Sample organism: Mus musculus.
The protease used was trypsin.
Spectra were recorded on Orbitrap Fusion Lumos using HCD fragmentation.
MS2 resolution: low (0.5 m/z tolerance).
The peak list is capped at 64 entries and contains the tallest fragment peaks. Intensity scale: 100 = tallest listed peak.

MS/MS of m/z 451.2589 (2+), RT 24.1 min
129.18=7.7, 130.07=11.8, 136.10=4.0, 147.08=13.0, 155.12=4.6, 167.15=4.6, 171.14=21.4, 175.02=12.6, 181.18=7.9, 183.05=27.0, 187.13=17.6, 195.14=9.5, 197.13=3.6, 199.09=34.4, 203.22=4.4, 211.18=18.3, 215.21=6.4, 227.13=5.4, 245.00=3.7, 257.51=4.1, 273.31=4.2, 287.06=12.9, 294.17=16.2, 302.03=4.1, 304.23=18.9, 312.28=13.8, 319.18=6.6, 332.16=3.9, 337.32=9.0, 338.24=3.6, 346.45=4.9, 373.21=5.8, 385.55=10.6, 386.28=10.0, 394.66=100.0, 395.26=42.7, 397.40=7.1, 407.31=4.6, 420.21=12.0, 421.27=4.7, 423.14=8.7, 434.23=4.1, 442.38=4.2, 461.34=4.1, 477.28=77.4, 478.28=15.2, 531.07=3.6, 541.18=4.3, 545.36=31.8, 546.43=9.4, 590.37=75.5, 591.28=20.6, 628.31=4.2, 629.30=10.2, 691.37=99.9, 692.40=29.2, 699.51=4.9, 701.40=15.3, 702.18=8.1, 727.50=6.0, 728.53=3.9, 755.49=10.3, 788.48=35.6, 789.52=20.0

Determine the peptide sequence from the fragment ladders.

The precursor has m/z 451.2589 and charge 2+, which gives a neutral mass of 900.503 Da.

y series | from C-terminus | start H2O + H+ (19.018):
y1 175.02: +156.00 = R
y3 319.18: +144.16 = a gap (could be G + S, in either order)
y4 420.21: +101.03 = T
y5 477.28: +57.07 = G
y6 590.37: +113.09 = L/I
y7 691.37: +101.00 = T
y8 788.48: +97.11 = P
Beyond the last y ion, up to the whole peptide (MH+): 113.03 = L/I

b ions read from the N-terminal end; the starting point is a proton (1.007):
b2 211.18: +210.17 = a gap (could be L/I + P, in either order)
b3 312.28: +101.10 = T
b(n) 727.50: +415.22 = a gap, not read here
From the last b ion to the whole peptide (MH+ - H2O): 156.00 = R

What the steps support is LPTLGT(144.16 Da)R; they leave the rest open. Each L may be isoleucine.

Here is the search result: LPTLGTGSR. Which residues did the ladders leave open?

GS accounts for the 144.16 gap (calc. 144.053).
Total: 900.503 Da calculated, 900.503 Da from the precursor.

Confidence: secure, 99%
Matched peaks: y1 +R = 175.02, y3 +GS = 319.18, y4 +T = 420.21, y5 +G = 477.28, y6 +L = 590.37, y7 +T = 691.37, y8 +P = 788.48, y8++ = 394.66, b2 +LP = 211.18, b3 +T = 312.28, b8 = 727.50, b3-H2O = 294.17, b4-H2O = 407.31, p-H2O++ = 442.38, y4 13C = 421.27, y5 13C = 478.28, y6 13C = 591.28, y7 13C = 692.40, y8 13C = 789.52